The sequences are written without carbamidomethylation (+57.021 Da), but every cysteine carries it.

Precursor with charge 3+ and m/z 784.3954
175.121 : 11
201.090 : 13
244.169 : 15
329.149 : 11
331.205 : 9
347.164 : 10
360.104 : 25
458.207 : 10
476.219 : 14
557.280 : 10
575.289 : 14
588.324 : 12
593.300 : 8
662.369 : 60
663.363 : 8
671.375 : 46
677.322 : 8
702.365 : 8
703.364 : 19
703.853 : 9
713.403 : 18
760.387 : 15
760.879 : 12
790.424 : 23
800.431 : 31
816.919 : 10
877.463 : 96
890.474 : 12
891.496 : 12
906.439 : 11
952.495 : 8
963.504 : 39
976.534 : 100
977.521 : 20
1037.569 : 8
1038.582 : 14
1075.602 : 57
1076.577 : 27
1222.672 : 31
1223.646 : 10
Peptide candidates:
1) AELEEFINGPNNAHIQQVGDR (confidence 0.90)
Modified residues: none; Calculated mass: 2350.1302 Da; Mass error: +14.5 ppm; Bonds covered: 9 of 20; From protein: Clathrin heavy chain 1 (CLTC, Q00610); Location: 1184-1204; Taxon: Homo sapiens; Termini: one end was not made by the enzyme; Residues the ladder does not order: A1-E2, L3-E5, G9-A13, H14-I15, Q16-V18, G19-D20
Peak identities: y1 = 175.121, b2 = 201.090, y3 = 347.164, y5-NH3 = 557.280, y6 = 702.365, y13++ = 703.364, y14++ = 760.387, y15++ = 816.919, y16++ = 890.474, y8 = 952.495

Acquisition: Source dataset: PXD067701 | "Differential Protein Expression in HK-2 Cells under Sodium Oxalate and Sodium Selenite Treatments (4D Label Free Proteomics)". The origin of the sample is Homo sapiens. Protease for the digest: trypsin. Mass spectrometer: Q Exactive. Fragmentation method: HCD.